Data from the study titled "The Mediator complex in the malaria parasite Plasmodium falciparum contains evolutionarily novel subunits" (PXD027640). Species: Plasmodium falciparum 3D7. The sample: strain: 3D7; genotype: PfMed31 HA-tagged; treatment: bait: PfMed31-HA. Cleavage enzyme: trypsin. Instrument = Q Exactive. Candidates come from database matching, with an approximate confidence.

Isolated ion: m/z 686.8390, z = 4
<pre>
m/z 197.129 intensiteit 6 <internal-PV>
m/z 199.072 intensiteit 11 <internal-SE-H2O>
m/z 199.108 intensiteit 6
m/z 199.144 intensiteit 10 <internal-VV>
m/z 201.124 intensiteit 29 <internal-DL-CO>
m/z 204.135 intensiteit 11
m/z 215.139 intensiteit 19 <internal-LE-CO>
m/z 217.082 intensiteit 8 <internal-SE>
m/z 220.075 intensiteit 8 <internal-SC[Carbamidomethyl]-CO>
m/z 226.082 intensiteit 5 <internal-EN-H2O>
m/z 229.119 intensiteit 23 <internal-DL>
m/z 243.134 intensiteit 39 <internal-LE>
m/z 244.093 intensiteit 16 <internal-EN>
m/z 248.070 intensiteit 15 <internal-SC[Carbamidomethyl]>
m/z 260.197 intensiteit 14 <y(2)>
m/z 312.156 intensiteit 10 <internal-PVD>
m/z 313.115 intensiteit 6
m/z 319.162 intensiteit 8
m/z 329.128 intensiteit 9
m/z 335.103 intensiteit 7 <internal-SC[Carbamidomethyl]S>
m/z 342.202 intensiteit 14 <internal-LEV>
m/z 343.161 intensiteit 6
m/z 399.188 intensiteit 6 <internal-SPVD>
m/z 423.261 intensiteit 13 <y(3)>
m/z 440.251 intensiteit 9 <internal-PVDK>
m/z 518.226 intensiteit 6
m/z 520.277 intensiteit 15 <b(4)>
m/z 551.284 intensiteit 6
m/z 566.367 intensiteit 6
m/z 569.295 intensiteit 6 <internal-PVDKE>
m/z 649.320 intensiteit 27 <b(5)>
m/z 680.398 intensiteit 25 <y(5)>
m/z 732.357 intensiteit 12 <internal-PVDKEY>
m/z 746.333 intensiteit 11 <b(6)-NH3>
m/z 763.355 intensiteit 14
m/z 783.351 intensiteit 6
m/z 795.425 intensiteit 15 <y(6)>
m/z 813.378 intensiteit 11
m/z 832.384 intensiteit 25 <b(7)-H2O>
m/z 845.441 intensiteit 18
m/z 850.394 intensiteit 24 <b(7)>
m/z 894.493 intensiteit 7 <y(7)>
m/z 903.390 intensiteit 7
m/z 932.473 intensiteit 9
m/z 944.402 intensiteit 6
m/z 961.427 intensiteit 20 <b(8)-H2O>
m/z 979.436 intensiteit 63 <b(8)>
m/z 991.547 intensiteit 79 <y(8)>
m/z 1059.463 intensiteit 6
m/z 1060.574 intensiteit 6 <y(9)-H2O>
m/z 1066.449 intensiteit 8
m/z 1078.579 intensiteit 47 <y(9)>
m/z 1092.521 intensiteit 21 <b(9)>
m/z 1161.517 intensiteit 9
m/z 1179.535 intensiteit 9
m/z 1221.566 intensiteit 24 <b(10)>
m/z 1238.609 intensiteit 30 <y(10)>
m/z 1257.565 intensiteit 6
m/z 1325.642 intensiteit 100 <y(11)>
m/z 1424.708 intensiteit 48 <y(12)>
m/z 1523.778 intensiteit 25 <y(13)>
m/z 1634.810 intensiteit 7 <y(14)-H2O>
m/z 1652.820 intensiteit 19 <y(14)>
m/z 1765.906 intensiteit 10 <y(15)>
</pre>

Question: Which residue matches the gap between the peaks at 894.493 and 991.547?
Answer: A difference of 97.054 is observed; it matches proline (P), residue mass 97.053.

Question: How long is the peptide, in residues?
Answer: It contains 23 residues.

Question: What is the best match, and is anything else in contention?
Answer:
* KYDLENSELEVVSC[Carbamidomethyl]SPVDKEYIK: 99%

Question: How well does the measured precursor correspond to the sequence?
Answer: Since the calculated m/z is 686.8388, the error works out to +0.2 ppm.